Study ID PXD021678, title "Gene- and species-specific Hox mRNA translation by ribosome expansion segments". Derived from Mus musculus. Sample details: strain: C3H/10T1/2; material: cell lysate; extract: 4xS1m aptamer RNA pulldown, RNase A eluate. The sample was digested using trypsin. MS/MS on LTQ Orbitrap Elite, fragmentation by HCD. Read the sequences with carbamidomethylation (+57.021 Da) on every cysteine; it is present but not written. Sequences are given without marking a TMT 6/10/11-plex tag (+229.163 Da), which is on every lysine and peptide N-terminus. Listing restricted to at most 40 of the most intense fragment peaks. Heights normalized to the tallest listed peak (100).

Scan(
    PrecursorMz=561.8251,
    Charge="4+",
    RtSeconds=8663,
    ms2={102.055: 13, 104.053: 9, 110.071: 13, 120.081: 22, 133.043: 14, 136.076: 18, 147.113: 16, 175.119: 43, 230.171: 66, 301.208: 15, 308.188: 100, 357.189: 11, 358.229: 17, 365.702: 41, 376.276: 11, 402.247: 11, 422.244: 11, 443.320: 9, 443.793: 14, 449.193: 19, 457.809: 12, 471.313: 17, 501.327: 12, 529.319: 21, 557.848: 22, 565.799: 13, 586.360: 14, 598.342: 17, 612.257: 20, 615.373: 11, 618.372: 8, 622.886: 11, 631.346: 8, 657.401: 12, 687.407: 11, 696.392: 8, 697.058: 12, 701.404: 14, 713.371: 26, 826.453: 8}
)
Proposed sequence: ALDKLDGTEIN(deam)GRNIR (confident)
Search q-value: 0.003
Protein's organism: Mus musculus
Order not shown by the fragments: L2-D3, L5-D6, T8-E9, G12-R13, N14-I15
Marked peaks: 102.06: immonium E, 175.12: y1, 230.17: intact tag, 301.21: b1, 308.19: y5^2, 357.19: y6-NH3^2, 365.70: y6^2, 402.25: y3, 422.24: y7^2, 443.79: b4^2, 501.33: a3, 529.32: b3, 557.85: b6^2, 565.80: y10^2, 586.36: b7^2, 598.34: y5-NH3, 615.37: y5, 701.40: b9^2, 713.37: y6-NH3, 826.45: y7-NH3